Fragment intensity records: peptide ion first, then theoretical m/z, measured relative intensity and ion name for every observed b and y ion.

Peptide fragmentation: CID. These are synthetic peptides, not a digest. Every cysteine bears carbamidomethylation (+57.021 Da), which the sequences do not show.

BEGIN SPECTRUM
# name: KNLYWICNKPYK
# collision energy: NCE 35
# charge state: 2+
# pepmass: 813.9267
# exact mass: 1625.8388
• 749.879 : 999 <y11++>
• 1108.561 : 509 <y8>
• 1220.625 : 390 <b9>
• 922.482 : 380 <y7>
• 407.229 : 280 <y3>
• 1271.624 : 260 <y9>
• 1384.708 : 140 <y10>
• 705.372 : 130 <b5>
• 1092.530 : 130 <b8>
• 740.874 : 110 <b11++>
• 519.293 : 80 <b4>
• 649.367 : 80 <y5>
• 636.316 : 70 <y9++>
• 692.858 : 70 <y10++>
• 818.456 : 70 <b6>
• 535.324 : 60 <y4>
• 978.487 : 60 <b7>
• 1498.751 : 60 <y11>
• 356.229 : 40 <b3>
• 1480.741 : 40 <b11>
• 310.176 : 30 <y2>
• 554.784 : 30 <y8++>
• 659.342 : 30 <b10++>
• 243.145 : 20 <b2>
END SPECTRUM

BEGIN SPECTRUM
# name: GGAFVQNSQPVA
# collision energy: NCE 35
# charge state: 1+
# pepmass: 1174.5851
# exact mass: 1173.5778
• 889.416 : 999 <b9>
• 1085.537 : 547 <b11>
• 743.368 : 202 <y7>
• 761.358 : 131 <b8>
• 674.326 : 83 <b7>
• 432.224 : 48 <b5>
• 560.283 : 48 <b6>
• 842.437 : 48 <y8>
• 986.469 : 48 <b10>
• 501.267 : 36 <y5>
• 615.310 : 36 <y6>
• 989.505 : 12 <y9>
END SPECTRUM

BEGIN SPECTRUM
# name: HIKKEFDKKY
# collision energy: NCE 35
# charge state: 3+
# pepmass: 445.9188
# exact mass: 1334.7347
• 577.838 : 999 <b9++>
• 513.790 : 809 <b8++>
• 310.176 : 666 <y2>
• 251.150 : 571 <b2>
• 254.174 : 523 <b4++>
• 543.303 : 476 <y8++>
• 449.743 : 428 <b7++>
• 182.081 : 381 <y1>
• 599.845 : 381 <y9++>
• 318.695 : 333 <b5++>
• 392.229 : 285 <b6++>
• 898.478 : 238 <b7>
• 350.687 : 190 <y5++>
• 438.271 : 190 <y3>
• 700.366 : 190 <y5>
• 507.340 : 143 <b4>
• 553.298 : 143 <y4>
• 479.256 : 95 <y7++>
• 829.409 : 95 <y6>
• 415.208 : 48 <y6++>
• 636.383 : 48 <b5>
• 957.504 : 48 <y7>
• 1026.573 : 48 <b8>
END SPECTRUM

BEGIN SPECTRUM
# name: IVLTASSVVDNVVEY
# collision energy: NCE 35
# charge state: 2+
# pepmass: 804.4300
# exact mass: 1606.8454
• 837.399 : 999 <y7>
• 1297.736 : 839 <b13>
• 1198.668 : 759 <b12>
• 738.330 : 679 <y6>
• 870.529 : 599 <b9>
• 771.461 : 519 <b8>
• 311.124 : 320 <y2>
• 623.304 : 320 <y5>
• 1110.531 : 320 <y10>
• 585.361 : 280 <b6>
• 1099.599 : 280 <b11>
• 410.192 : 240 <y3>
• 985.556 : 240 <b10>
• 1181.568 : 240 <y11>
• 1282.616 : 240 <y12>
• 1426.779 : 240 <b14>
• 498.329 : 200 <b5>
• 1023.499 : 200 <y9>
• 326.244 : 160 <b3>
• 672.393 : 160 <b7>
• 936.467 : 160 <y8>
• 427.292 : 120 <b4>
• 509.261 : 120 <y4>
END SPECTRUM

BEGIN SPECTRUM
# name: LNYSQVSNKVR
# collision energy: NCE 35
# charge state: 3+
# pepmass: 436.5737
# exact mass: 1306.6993
• 540.793 : 999 <y9++>
• 597.815 : 190 <y10++>
• 459.262 : 180 <y8++>
• 228.134 : 100 <b2>
• 415.746 : 80 <y7++>
• 603.357 : 30 <y5>
• 302.182 : 20 <y5++>
• 351.716 : 20 <y6++>
• 391.198 : 20 <b3>
END SPECTRUM

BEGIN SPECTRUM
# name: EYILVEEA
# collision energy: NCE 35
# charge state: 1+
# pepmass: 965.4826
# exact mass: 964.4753
• 876.435 : 999 <b7>
• 747.392 : 529 <b6>
• 618.350 : 519 <b5>
• 519.281 : 150 <b4>
• 406.197 : 90 <b3>
• 560.293 : 90 <y5>
• 673.377 : 70 <y6>
• 447.209 : 30 <y4>
• 293.113 : 20 <b2>
• 348.140 : 10 <y3>
END SPECTRUM

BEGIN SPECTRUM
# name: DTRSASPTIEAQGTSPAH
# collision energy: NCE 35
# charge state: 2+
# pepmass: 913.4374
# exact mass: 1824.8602
• 855.924 : 999 <y17++>
• 1502.708 : 160 <b15>
• 1670.798 : 140 <b17>
• 1058.511 : 130 <b10>
• 768.363 : 110 <y8>
• 1208.591 : 110 <y12>
• 1257.607 : 110 <b12>
• 897.406 : 90 <y9>
• 929.469 : 90 <b9>
• 324.167 : 70 <y3>
• 1129.548 : 70 <b11>
• 569.268 : 60 <y6>
• 618.284 : 60 <b6>
• 1415.676 : 50 <b14>
• 411.199 : 40 <y4>
• 805.400 : 40 <y16++>
• 1295.623 : 40 <y13>
• 816.385 : 30 <b8>
• 1314.628 : 30 <b13>
• 531.252 : 20 <b5>
• 697.326 : 20 <y7>
• 835.903 : 20 <b17++>
• 1010.490 : 20 <y10>
• 1453.692 : 20 <y15>
• 512.246 : 10 <y5>
• 1111.538 : 10 <y11>
END SPECTRUM

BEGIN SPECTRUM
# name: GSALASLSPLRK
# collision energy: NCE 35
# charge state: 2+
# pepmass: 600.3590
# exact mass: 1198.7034
• 800.499 : 999 <y7>
• 871.536 : 679 <y8>
• 513.351 : 599 <y4>
• 713.467 : 400 <y6>
• 492.814 : 190 <y9++>
• 400.219 : 140 <b5>
• 436.272 : 100 <y8++>
• 528.332 : 100 <y10++>
• 1053.605 : 90 <b11>
• 329.182 : 80 <b4>
• 571.848 : 70 <y11++>
• 487.251 : 60 <b6>
• 687.367 : 60 <b8>
• 984.620 : 60 <y9>
• 216.098 : 50 <b3>
• 303.214 : 40 <y2>
• 400.753 : 30 <y7++>
• 416.298 : 30 <y3>
• 527.306 : 20 <b11++>
• 1055.657 : 10 <y10>
END SPECTRUM

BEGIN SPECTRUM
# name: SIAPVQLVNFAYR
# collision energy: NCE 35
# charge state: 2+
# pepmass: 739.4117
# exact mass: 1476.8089
• 603.835 : 999 <y10++>
• 639.354 : 480 <y11++>
• 1206.663 : 160 <y10>
• 670.331 : 110 <y5>
• 769.399 : 90 <y6>
• 1010.542 : 80 <y8>
• 338.182 : 60 <y2>
• 882.483 : 60 <y7>
• 709.424 : 50 <b7>
• 1140.641 : 50 <b11>
• 409.219 : 40 <y3>
• 556.288 : 30 <y4>
• 808.493 : 30 <b8>
• 1069.604 : 30 <b10>
• 1277.700 : 30 <y11>
• 272.160 : 20 <b3>
• 468.282 : 20 <b5>
• 596.340 : 20 <b6>
• 1109.610 : 20 <y9>
• 1303.704 : 20 <b12>
• 922.536 : 10 <b9>
END SPECTRUM

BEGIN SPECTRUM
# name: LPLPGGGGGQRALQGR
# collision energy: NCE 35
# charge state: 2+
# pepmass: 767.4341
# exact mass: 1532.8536
• 605.824 : 999 <y13++>
• 710.892 : 367 <y15++>
• 662.366 : 291 <y14++>
• 544.320 : 190 <y5>
• 1210.640 : 177 <y13>
• 1359.749 : 114 <b15>
• 990.548 : 89 <b11>
• 324.228 : 51 <b3>
• 473.283 : 51 <y4>
• 587.838 : 51 <b13++>
• 834.447 : 51 <b10>
• 1174.669 : 51 <b13>
• 360.199 : 38 <y3>
• 478.302 : 38 <b5>
• 528.786 : 38 <y11++>
• 680.378 : 38 <b15++>
• 1061.585 : 38 <b12>
• 500.276 : 25 <y10++>
• 651.867 : 25 <b14++>
• 700.421 : 25 <y6>
• 885.501 : 25 <y8>
• 999.544 : 25 <y10>
• 1056.566 : 25 <y11>
• 1113.587 : 25 <y12>
• 1302.728 : 25 <b14>
• 1323.724 : 25 <y14>
• 232.140 : 13 <y2>
• 421.281 : 13 <b4>
• 557.297 : 13 <y12++>
• 592.345 : 13 <b7>
• 942.523 : 13 <y9>
END SPECTRUM

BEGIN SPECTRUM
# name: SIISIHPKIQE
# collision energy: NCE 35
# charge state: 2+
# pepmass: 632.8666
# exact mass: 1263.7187
• 614.351 : 999 <y5>
• 532.809 : 699 <y9++>
• 751.410 : 669 <y6>
• 651.382 : 310 <b6>
• 951.526 : 310 <y8>
• 476.267 : 150 <y8++>
• 517.298 : 140 <y4>
• 864.494 : 140 <y7>
• 432.751 : 130 <y7++>
• 1064.610 : 130 <y9>
• 559.340 : 120 <b10++>
• 876.530 : 120 <b8>
• 989.614 : 110 <b9>
• 201.123 : 100 <b2>
• 376.208 : 80 <y6++>
• 314.207 : 70 <b3>
• 401.239 : 70 <b4>
• 589.351 : 70 <y10++>
• 389.203 : 50 <y3>
• 276.119 : 40 <y2>
• 514.324 : 30 <b5>
• 748.435 : 20 <b7>
• 1117.673 : 20 <b10>
• 495.311 : 10 <b9++>
END SPECTRUM